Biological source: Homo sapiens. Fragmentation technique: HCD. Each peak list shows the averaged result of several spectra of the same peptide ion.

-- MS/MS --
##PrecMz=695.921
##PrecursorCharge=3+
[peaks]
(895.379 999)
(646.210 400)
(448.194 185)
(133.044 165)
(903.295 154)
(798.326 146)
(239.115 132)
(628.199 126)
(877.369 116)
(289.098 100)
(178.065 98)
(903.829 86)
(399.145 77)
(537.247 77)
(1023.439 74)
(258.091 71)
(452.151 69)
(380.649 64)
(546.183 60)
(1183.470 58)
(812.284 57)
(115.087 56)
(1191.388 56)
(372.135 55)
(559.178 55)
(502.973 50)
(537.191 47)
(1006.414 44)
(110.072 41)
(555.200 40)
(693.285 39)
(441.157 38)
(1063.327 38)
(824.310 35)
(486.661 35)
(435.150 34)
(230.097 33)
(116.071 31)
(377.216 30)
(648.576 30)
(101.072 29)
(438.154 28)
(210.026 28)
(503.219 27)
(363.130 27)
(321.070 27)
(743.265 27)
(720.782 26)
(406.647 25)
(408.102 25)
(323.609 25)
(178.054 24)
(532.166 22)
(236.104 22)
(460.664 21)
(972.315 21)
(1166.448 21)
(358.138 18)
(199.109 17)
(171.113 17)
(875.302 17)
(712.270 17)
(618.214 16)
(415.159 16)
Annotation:
m/z 377.216: y3 +RTT
m/z 537.247: y4 +C(cam)
m/z 798.326: y6 +TC(cam)
m/z 895.379: y7 +P
m/z 448.194: y7^2
m/z 1023.439: y8 +Q
m/z 1183.470: y9 +C(cam)
m/z 720.782: y11^2 +PC(cam)
m/z 239.115: b2 +TH
m/z 399.145: b3 +C(cam)
m/z 559.178: b4 +C(cam)
m/z 646.210: b5 +S
m/z 323.609: b5^2
m/z 743.265: b6 +P
m/z 372.135: b6^2
m/z 903.295: b7 +C(cam)
m/z 452.151: b7^2
m/z 1063.327: b8 +C(cam)
m/z 532.166: b8^2
m/z 1191.388: b9 +Q
m/z 877.369: y7-H2O
m/z 1006.414: y8-NH3
m/z 503.219: y8-H2O^2
m/z 1166.448: y9-NH3
m/z 712.270: y11-NH3^2
m/z 628.199: b5-H2O
m/z 363.130: b6-H2O^2
m/z 618.214: a5
m/z 875.302: a7
m/z 171.113: PT-CO internal
m/z 199.109: PT internal
m/z 230.097: PC(cam)-CO internal
m/z 258.091: PC(cam) internal
m/z 289.098: C(cam)Q internal
m/z 321.070: C(cam)C(cam) internal
m/z 408.102: C(cam)C(cam)S internal
m/z 546.183: PC(cam)C(cam)Q internal
m/z 101.072: Imm-Q
m/z 110.072: Imm-H
m/z 133.044: Imm-C(cam)
Match: THC(cam)C(cam)SPC(cam)C(cam)QPTC(cam)C(cam)RTT (99%)
Molecular formula: C76H124N28O29S6
Calculated monoisotopic mass: 2084.7413 Da
Matched intensity: 80%